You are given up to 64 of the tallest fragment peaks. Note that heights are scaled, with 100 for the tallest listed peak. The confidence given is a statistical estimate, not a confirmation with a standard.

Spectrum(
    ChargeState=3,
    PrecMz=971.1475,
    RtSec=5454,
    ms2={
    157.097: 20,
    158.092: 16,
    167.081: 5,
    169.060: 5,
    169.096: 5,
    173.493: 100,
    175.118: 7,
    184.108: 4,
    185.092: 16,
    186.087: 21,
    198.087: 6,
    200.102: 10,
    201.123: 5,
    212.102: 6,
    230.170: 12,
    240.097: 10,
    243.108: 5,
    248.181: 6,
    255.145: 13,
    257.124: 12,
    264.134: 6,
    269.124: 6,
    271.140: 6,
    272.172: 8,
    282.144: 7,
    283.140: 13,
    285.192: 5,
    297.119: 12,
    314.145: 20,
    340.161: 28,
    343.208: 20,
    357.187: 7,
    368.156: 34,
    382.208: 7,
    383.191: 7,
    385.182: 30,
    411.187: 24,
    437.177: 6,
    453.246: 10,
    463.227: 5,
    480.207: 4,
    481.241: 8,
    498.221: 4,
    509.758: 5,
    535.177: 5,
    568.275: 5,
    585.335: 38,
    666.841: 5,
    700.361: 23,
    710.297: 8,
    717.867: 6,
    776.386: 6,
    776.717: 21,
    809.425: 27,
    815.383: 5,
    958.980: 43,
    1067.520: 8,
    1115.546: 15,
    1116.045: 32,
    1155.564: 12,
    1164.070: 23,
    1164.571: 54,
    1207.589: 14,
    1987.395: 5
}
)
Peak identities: y_1 175.118 | y_2 272.172 | y_3 343.208 | y_5 585.335 | y_6 700.361 | y_7 815.383 | y_9 2+ 666.841 | y_12 2+ 809.425 | y_15 2+ 958.980 | y_18 2+ 1115.546 | y_20 2+ 1207.589 | b_2 186.087 | b_3 257.124 | b_4 314.145 | b_5 385.182 | y_2-NH3 255.145 | b_2-NH3 169.060 | b_3-NH3 240.097 | b_4-NH3 297.119 | b_5-NH3 368.156 | b_6-NH3 481.241 | b_7-NH3 568.275 | a_2 158.092 | a_5 357.187 | SP-CO internal 157.097 | SP-H2O internal 167.081 | AP internal 169.096 | SP internal 185.092 | AAG internal 200.102 | IS internal 201.123 | SPP-H2O internal 264.134 | AAGA internal 271.140 | SPP internal 282.144 | PPSE internal 411.187 | PSEPS internal 498.221 | intact tag 230.170 | y_18 2+ isotope 1116.045
Candidate sequences: {"NAAGAISPPSEPSDAITC(cam)K(tmt)DDIEAPR": "99%"}
Chemical formula: C119[13C]4H200N33[15N]O45S
Calculated mass: 2910.4232 Da
Error: -0.9 ppm
Intensity explained: 60%
Cleavages seen: 15 of 25

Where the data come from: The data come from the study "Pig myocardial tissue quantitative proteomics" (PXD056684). Organism: Sus scrofa domesticus. Conditions of this sample: strain: Large White; material: myocardial tissue. Protease: trypsin. Mass spectrometer Orbitrap Fusion, fragmentation HCD.